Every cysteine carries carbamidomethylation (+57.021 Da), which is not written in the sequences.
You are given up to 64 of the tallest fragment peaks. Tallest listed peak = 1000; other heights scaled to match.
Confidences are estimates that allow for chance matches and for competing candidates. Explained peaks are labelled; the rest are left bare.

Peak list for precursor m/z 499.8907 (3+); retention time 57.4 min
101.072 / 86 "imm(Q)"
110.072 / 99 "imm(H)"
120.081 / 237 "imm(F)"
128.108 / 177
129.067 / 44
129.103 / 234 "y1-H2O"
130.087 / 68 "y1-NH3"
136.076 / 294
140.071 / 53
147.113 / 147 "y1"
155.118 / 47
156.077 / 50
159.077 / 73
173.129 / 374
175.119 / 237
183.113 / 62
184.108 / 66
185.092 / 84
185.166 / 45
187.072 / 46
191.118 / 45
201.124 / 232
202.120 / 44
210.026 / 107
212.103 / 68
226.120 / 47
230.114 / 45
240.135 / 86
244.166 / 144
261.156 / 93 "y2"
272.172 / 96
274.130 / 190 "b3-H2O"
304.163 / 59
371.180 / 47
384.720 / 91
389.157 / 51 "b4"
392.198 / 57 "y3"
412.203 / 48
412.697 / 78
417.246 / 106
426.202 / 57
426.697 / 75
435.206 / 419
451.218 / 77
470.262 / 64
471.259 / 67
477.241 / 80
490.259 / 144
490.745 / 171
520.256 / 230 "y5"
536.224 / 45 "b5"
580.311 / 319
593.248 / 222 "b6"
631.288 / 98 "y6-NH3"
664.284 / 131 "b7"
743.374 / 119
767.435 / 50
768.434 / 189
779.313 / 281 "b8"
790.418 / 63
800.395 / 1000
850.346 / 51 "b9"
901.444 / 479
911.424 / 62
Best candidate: HPGD[-18.0106]FGADAQGAMNK, moderate, 80%; else something else, very low, 20%
Neutral mass: 1496.650 Da

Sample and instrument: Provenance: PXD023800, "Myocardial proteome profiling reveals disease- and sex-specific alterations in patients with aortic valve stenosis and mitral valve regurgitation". Sample: Homo sapiens. The sample: run type: pooled QC; method: Q Exactive HF-X, label-free data-dependent acquisition, unfractionated. The protein sample was treated with trypsin for digestion. The experiment used HCD for fragmentation.